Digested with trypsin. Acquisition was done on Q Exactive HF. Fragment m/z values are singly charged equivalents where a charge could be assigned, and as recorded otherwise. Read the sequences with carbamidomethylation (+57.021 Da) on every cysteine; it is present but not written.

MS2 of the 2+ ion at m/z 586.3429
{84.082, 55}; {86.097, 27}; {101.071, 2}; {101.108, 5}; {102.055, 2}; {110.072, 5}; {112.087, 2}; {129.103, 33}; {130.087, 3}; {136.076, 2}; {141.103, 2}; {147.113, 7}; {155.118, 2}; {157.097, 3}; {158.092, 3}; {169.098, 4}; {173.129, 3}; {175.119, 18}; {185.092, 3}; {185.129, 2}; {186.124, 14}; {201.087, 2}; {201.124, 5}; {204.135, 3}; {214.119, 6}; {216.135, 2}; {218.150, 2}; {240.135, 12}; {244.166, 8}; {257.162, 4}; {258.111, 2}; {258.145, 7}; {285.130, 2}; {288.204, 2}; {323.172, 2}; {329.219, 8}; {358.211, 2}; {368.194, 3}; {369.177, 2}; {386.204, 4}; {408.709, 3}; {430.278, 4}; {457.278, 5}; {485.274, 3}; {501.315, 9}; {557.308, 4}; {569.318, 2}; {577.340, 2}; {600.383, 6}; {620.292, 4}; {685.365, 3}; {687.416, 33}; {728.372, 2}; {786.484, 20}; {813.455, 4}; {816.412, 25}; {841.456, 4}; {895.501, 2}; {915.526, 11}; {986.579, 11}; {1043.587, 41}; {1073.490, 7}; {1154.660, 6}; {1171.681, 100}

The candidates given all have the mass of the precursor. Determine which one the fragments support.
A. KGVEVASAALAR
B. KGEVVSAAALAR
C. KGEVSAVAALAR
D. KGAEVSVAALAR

(D)

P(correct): 99%
Ions assigned:
175.119	y1
430.278	y4
501.315	y5
600.383	y6
687.416	y7
786.484	y8
915.526	y9
1043.587	y11
186.124	b2
257.162	b3
386.204	b4
485.274	b5
813.455	b9
158.092	y1-NH3
169.098	b2-NH3
240.135	b3-NH3
368.194	b4-H2O
369.177	b4-NH3
101.108	a1
358.211	a4
457.278	a5
577.340	prec-H2O²⁺
1171.681	prec
185.129	int. AL
201.087	int. AE
258.111	int. GAE
258.145	int. SVA
84.082	imm K-NH3
86.097	imm L/I
102.055	imm E
112.087	imm R-NH3